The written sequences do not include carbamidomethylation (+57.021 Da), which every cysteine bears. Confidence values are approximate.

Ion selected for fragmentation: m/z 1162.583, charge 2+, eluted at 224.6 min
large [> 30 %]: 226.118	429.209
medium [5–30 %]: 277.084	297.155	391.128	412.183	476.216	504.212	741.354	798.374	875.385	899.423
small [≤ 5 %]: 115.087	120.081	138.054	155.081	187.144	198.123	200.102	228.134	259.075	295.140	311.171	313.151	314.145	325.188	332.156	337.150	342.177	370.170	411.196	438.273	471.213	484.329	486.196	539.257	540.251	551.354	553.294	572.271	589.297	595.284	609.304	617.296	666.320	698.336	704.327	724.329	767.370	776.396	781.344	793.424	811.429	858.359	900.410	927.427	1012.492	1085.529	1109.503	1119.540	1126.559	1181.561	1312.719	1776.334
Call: M(ox)ENILSGNPLLNLTGPSQPQAN
Posterior probability: 0.99
Elemental formula: C98H162N28O35S; Monoisotopic mass: 2323.1478 Da; Cleavages seen: 12 of 21; Taxon: Homo sapiens; Observed mass: 2323.151 Da; Residues the ladder does not order: M1-E2, G7-N8, P9-L10, L11-L13, P16-Q18, Q20-N22
Assignments:
429.209	y4
226.118	internal QP
798.374	y8
297.155	internal PQA
412.183	y4-NH3
741.354	y7
504.212	b4
391.128	b3
899.423	y9
875.385	b8
277.084	b2
476.216	a4
198.123	internal QP-CO
617.296	b5
370.170	internal GPSQ
781.344	y8-NH3
314.145	y3-H2O
724.329	y7-NH3
589.297	a5
704.327	b6
155.081	internal GP
332.156	y3
295.140	internal PSQ-H2O
858.359	b8-NH3
228.134	internal NI
200.102	internal QA
313.151	internal PSQ
553.294	b5-CH4SO
1085.529	b10
411.196	y4-H2O
259.075	b2-H2O
325.188	internal NPL
438.273	internal NPLL
551.354	internal PLLNL

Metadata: The sample comes from Homo sapiens. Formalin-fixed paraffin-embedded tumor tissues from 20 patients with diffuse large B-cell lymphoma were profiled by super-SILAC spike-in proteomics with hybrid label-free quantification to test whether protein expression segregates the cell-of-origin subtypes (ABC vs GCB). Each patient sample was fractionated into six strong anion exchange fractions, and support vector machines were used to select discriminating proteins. Sample details: material: formalin-fixed paraffin-embedded tumor tissue; clinical group: diffuse large B-cell lymphoma; mixed: patient tumor and super-SILAC cell line standard; extract: tryptic peptides, strong anion exchange fractionation. Fragmentation | HCD.